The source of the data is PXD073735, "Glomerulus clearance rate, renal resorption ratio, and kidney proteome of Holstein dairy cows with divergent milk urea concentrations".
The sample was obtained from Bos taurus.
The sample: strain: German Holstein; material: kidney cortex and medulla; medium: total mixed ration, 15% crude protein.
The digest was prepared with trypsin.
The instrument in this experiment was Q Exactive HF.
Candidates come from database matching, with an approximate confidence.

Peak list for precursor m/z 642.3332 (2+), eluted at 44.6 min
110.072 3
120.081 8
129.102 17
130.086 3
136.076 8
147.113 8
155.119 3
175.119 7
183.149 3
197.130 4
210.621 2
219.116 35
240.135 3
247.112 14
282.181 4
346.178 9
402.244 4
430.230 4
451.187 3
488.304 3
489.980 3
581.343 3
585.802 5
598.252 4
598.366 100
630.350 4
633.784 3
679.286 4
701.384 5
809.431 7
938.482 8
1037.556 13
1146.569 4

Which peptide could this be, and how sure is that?
  M[+15.9949]VVESAYEVIK (confidence 99%)

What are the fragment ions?
129.102,y1-H2O+
130.086,y1-NH3+
136.076,immonium Y
147.113,y1+
219.116,a2+
247.112,b2+
282.181,b3-CH4SO+
346.178,b3+
488.304,y4+
809.431,y7+
938.482,y8+
1037.556,y9+

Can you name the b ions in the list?
b2 and b3.

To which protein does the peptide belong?
L-lactate dehydrogenase B chain (LDHB, Q5E9B1), residues 234 to 244.